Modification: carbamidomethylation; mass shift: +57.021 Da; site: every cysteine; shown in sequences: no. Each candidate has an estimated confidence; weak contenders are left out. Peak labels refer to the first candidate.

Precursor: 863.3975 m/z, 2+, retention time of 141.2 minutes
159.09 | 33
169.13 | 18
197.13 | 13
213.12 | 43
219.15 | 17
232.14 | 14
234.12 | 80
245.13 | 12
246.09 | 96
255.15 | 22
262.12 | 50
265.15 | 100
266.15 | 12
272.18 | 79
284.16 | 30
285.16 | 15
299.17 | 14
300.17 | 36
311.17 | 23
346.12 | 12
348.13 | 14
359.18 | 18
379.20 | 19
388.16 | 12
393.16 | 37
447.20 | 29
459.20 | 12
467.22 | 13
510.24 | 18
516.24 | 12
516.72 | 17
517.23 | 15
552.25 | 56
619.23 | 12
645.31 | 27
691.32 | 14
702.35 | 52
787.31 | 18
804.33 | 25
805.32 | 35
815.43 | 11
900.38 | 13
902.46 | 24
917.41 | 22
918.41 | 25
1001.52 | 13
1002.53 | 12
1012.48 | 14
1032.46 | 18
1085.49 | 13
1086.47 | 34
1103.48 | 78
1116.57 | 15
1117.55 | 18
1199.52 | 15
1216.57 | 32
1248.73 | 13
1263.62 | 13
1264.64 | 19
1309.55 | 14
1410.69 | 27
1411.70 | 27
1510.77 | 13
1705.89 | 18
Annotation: y2+ +FV = 265.15 | y3+ +N = 379.20 | y4+ +M = 510.24 | b2+ +WL = 300.17 | b4+ +SE = 516.24 | b6+ +EC = 805.32 | b7+ +I = 918.41 | b8+ +N = 1032.46 | b9+ +A = 1103.48 | b10+ +I = 1216.57 | b6-H2O+ = 787.31 | b7-H2O+ = 900.38 | b9-H2O+ = 1085.49 | b9-NH3+ = 1086.47 | b10-NH3+ = 1199.52 | a2+ = 272.18 | internal INA = 299.17 | internal SEE = 346.12 | internal IMN = 359.18 | internal CIN = 388.16 | internal MNF = 393.16 | internal CINA = 459.20 | immonium W = 159.09
Assignment: WLSEECINAIMNFV (prob. 99%)
Modified residues: only the fixed ones
Elemental formula: C77H116N18O23S2
Error: -5.7 ppm
Explained intensity: 41%
Backbone bonds with an ion: 9 of 13
Specificity: one end was not made by the enzyme

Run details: Organism(s): Cricetulus griseus. Conditions of this sample: strain: CHO-K1 (monoclonal antibody producing); material: cells; medium: SFM-II; treatment: temperature shift to 31 °C. The proteins were cleaved with trypsin. The instrument was Orbitrap Eclipse, and the fragmentation method was HCD.